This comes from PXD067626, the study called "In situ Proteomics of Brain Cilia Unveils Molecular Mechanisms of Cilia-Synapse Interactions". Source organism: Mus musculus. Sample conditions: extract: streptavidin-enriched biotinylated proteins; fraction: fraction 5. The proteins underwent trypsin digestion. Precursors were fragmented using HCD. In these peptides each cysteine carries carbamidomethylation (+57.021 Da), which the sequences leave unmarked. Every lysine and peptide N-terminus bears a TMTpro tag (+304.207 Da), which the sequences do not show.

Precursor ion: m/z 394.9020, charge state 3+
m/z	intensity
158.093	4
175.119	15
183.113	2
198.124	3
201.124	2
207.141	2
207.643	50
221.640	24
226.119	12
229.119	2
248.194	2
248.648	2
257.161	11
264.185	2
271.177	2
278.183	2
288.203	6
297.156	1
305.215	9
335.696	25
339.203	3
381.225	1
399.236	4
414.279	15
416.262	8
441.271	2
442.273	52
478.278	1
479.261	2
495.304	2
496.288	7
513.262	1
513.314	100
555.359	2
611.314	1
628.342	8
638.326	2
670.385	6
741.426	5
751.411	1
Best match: HLDPIQR
Conf.: moderate, 80%
Also possible: HLDPQIR, very low, 15%
Two adjacent residues could be the other way round.
Measured neutral mass: 1181.684 Da
Peak labels (top candidate):
- 513.314: y4
- 442.273: b1
- 335.696: b3^2
- 221.640: b1^2
- 414.279: a1
- 175.119: y1
- 257.161: y4^2
- 305.215: cleaved tag
- 628.342: y5
- 416.262: y3
- 496.288: y4-NH3
- 670.385: b3
- 741.426: y6
- 158.093: y1-NH3
- 399.236: y3-NH3
- 339.203: internal PIQ
- 278.183: b2^2
- 201.124: internal LD-CO
- 248.648: y4-NH3^2
- 229.119: internal LD
- 495.304: y4-H2O
- 555.359: b2
- 611.314: y5-NH3